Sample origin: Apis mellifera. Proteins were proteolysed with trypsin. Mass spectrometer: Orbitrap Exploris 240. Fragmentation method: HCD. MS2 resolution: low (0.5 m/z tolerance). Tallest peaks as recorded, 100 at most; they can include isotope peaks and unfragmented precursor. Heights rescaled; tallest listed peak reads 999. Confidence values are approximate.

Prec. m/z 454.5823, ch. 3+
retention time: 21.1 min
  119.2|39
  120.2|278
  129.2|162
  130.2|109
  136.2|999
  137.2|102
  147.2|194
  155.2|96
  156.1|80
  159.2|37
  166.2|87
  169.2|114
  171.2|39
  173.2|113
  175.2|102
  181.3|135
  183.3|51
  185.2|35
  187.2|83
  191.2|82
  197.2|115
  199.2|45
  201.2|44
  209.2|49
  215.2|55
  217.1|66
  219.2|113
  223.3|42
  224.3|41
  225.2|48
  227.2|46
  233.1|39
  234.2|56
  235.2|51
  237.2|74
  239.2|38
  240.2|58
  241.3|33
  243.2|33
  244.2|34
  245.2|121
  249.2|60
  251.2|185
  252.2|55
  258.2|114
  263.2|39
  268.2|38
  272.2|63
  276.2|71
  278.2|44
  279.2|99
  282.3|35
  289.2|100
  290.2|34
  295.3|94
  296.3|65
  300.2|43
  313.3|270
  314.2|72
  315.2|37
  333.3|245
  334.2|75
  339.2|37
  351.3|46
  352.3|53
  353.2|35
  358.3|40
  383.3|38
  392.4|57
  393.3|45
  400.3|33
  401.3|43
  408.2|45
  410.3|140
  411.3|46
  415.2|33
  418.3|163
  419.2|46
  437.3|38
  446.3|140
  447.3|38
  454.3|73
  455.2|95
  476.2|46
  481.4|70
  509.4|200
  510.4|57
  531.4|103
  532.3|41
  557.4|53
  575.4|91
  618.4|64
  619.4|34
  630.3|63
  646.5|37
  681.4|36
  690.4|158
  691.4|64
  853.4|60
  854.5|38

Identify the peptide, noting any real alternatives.
KLAPVYDELGEK, 99%

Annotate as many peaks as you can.
* 136.2 = imm(Y)
* 313.3 = b3
* 333.3 = y3
* 509.4 = b5
* 147.2 = y1
* 418.3 = y7-18(2+)
* 129.2 = y1-18
* 690.4 = y6
* 446.3 = y4
* 410.3 = b4
* 258.2 = y2-18
* 295.3 = b3-18
* 575.4 = y5
* 276.2 = y2
* 691.4 = y6 13C
* 853.4 = y7
* 510.4 = b5 13C
* 557.4 = y5-18
* 411.3 = b4 13C
* 447.3 = y4 13C
* 854.5 = y7 13C